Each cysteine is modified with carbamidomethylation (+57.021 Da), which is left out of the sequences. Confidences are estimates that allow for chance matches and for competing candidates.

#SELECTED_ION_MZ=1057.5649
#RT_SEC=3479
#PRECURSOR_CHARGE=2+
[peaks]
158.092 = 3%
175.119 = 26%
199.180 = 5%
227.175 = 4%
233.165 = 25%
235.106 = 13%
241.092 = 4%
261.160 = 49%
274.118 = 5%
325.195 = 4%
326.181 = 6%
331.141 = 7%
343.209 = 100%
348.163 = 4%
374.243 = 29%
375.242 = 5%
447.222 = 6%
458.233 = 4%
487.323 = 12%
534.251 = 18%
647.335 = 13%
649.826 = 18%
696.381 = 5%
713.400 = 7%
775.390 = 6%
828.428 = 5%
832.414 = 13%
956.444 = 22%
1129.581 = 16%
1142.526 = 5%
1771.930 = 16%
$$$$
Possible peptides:
- FLILITDGVAQDDVRDPAR	firm
Mods: none
Chemical formula: C93H152N26O30
Precursor error: -0.7 ppm
Explained intensity: 70%
Cleavages seen: 9 of 18
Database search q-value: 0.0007
Observed mass: 2113.115 Da
Annotated peaks: 158.092 -> y1-NH3, 175.119 -> y1, 199.180 -> int LI-CO, 227.175 -> int LI, 233.165 -> a2, 261.160 -> b2, 325.195 -> y3-H2O, 326.181 -> y3-NH3, 343.209 -> y3, 374.243 -> b3, 458.233 -> y4, 487.323 -> b4, 649.826 -> y12++, 696.381 -> y6-NH3, 713.400 -> y6, 828.428 -> y7, 1771.930 -> b16

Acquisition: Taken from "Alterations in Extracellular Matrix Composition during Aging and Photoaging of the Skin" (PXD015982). Sample source (organism): Homo sapiens. Recorded for this sample: material: skin, inner arm (sun-protected). Proteins were proteolysed with trypsin. Run on LTQ Orbitrap Velos.